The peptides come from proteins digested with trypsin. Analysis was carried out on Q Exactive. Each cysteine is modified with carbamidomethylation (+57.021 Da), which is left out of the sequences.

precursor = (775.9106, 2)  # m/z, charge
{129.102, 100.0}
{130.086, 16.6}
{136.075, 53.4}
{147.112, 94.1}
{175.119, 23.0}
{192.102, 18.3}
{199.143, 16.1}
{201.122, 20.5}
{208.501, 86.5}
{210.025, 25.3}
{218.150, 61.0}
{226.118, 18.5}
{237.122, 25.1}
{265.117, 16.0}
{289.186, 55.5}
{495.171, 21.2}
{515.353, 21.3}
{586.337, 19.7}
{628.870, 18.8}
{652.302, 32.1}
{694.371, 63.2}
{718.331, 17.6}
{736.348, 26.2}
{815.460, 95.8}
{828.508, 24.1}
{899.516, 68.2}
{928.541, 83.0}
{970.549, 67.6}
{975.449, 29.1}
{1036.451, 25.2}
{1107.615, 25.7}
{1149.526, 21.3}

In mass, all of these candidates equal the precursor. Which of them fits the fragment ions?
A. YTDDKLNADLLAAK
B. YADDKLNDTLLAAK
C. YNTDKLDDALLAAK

YTDDKLNADLLAAK (A).

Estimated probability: 0.99
Marked peaks: {"129.102": "y1-H2O+", "130.086": "y1-NH3+", "136.075": "immonium Y", "147.112": "y1+", "201.122": "y2-NH3+", "218.150": "y2+", "237.122": "a2+", "265.117": "b2+", "289.186": "y3+", "495.171": "b4+", "515.353": "y5+", "586.337": "y11++", "694.371": "y13++", "718.331": "b6-H2O+", "736.348": "b6+", "815.460": "y8+", "928.541": "y9+", "1036.451": "b9+", "1149.526": "b10+"}